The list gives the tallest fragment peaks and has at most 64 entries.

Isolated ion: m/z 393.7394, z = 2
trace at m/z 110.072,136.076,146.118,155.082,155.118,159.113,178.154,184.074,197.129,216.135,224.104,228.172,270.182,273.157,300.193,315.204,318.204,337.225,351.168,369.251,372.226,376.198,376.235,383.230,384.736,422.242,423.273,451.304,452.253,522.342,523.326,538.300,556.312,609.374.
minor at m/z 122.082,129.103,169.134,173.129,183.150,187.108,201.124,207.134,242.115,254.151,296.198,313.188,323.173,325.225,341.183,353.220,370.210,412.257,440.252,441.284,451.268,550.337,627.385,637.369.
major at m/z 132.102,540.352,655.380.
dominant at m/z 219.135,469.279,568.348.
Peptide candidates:
#1 KSGPVVSL	firm
Theoretical neutral mass: 785.4647 Da
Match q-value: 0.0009
Source protein: Vacuolar protein sorting-associated protein 16 homolog (VPS16, Q9H269)
Position in protein: 82-89
Taxon: Homo sapiens
Stretches of unproven order: K1-S2
What each peak is: 132.102 (y1) | 155.082 (internal GP) | 159.113 (internal VS-CO) | 169.134 (internal PV-CO) | 187.108 (internal VS) | 197.129 (internal PV) | 201.124 (y2-H2O) | 216.135 (b2) | 219.135 (y2) | 224.104 (internal SGP-H2O) | 242.115 (internal SGP) | 254.151 (internal GPV) | 273.157 (b3) | 296.198 (internal PVV) | 300.193 (y3-H2O) | 318.204 (y3) | 341.183 (internal SGPV) | 353.220 (internal GPVV) | 370.210 (b4) | 383.230 (internal PVVS) | 384.736 (precursor-H2O^2) | 441.284 (a5) | 451.268 (b5-H2O) | 452.253 (b5-NH3) | 469.279 (b5) | 540.352 (a6) | 550.337 (b6-H2O) | 568.348 (b6) | 627.385 (a7) | 637.369 (b7-H2O) | 655.380 (b7)

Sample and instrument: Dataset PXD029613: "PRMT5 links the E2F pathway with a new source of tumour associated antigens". Species: Homo sapiens. HLA class I complexes immunoprecipitated with W6/32 antibody, eluted with acetic acid, peptides separated on ProSwift RP-1S into two pooled fractions (even/odd), label-free, Orbitrap Fusion Lumos. Sample details: strain: HCT116; material: colon cancer cells. Was there a digestion step? No, the peptides were measured without protease treatment. Instrument of acquisition: Orbitrap Fusion Lumos.